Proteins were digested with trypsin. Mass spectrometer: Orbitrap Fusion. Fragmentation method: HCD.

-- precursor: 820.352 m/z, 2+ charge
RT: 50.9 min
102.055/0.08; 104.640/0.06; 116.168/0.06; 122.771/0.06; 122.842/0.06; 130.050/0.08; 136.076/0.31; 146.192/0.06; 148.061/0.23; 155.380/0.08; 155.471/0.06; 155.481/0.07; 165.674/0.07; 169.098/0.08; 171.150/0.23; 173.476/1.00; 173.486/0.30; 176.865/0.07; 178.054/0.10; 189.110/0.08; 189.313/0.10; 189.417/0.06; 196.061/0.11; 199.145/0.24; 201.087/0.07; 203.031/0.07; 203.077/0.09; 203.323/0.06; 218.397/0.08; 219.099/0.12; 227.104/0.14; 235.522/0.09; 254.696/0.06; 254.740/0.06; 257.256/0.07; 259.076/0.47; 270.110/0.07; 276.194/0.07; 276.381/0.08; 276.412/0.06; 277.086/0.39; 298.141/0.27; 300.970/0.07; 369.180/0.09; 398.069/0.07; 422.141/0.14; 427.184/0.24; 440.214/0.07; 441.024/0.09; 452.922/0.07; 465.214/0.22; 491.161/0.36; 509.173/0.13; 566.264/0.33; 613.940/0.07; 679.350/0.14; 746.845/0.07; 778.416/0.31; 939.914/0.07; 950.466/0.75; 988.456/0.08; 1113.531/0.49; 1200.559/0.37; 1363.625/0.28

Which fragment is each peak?
m/z 465.21: y4
m/z 566.26: y5
m/z 679.35: y6
m/z 778.42: y7
m/z 950.47: y9
m/z 1113.53: y10
m/z 1200.56: y11
m/z 1363.63: y12
m/z 277.09: b2
m/z 259.08: b2-H2O
m/z 422.14: b3-H2O
m/z 509.17: b4-H2O
m/z 102.06: a1
m/z 136.08: imm. Y

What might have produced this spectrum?
EM[Oxidation]YSYGDVLTC[Carbamidomethyl]SAK
Certainty: 99%

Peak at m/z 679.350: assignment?
That peak, m/z 679.350, is y6: the last 6 residues (LTCSAK), charge 1+.